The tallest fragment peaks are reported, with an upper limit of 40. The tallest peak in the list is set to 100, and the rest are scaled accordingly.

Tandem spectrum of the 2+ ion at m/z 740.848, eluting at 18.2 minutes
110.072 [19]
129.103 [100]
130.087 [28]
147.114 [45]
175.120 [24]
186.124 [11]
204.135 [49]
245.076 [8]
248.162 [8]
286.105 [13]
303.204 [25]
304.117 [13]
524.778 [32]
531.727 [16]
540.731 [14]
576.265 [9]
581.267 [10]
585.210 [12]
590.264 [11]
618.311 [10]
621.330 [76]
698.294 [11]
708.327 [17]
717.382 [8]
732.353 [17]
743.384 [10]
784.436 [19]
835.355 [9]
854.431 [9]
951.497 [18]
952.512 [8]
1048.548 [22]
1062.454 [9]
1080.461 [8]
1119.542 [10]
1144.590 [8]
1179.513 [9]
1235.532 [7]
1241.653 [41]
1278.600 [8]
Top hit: STDEPPHVEGDAVK (prob. 0.99)
PTMs: none
Matched intensity: 41%
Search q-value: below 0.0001
Measured neutral mass: 1479.681 Da
Annotation: 129.10 (y(1)-H2O), 147.11 (y(1)), 524.78 (y(10) 2+), 130.09 (y(1)-NH3), 1048.55 (y(10)), 110.07 (imm H), 951.50 (y(9)), 304.12 (b(3)), 286.11 (b(3)-H2O), 618.31 (y(6)), 717.38 (y(7)), 1235.53 (b(12))
Probably co-isolated: MSGGDHIHSGTVVGK, charge 2, m/z 741.36; its peaks: 204.14 (y(2)), 303.20 (y(3)), 585.21 (b(6)), 698.29 (b(7)), 784.44 (y(8)), 835.36 (b(8)), 1080.46 (b(11)), 1278.60 (b(13))

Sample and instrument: The enzyme used for digestion was trypsin. The method of fragmentation was HCD.